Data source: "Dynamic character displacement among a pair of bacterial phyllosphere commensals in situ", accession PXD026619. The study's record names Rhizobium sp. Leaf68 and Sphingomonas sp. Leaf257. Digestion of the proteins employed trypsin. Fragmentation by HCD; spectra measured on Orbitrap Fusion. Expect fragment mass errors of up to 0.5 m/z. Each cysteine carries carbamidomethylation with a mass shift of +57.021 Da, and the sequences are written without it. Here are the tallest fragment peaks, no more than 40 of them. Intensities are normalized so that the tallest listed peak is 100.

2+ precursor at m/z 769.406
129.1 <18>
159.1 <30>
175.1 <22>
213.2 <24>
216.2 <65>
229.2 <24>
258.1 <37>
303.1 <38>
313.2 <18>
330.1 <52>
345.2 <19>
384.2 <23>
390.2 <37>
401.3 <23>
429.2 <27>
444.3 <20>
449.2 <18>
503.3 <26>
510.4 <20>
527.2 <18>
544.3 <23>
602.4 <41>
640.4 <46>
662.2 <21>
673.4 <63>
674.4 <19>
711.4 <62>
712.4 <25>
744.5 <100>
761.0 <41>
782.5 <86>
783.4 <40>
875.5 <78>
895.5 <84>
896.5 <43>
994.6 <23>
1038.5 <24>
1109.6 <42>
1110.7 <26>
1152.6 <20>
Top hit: TNNVDVLAAHIASGR (0.99)
Modified residues: none
Chemical formula: C64H108N22O22
Calculated monoisotopic mass: 1536.8009 Da
Bond coverage: 11 of 14
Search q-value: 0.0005
Protein match: LysR family transcriptional regulator (HKX05_05185, A0A7Y7UTR2)
Residues: 214-228
Measured neutral mass: 1536.797 Da
Interpreted peaks: 175.1 is y1+; 216.2 is b2+; 313.2 is b3-NH3+; 330.1 is b3+; 390.2 is y4+; 401.3 is a4+; 429.2 is b4+; 503.3 is y5+; 527.2 is b5-NH3+; 544.3 is b5+; 640.4 is y6+; 662.2 is y13++; 711.4 is y7+; 712.4 is y7+ isotope; 782.5 is y8+; 783.4 is y8+ isotope; 895.5 is y9+; 896.5 is y9+ isotope; 994.6 is y10+; 1109.6 is y11+; 1110.7 is y11+ isotope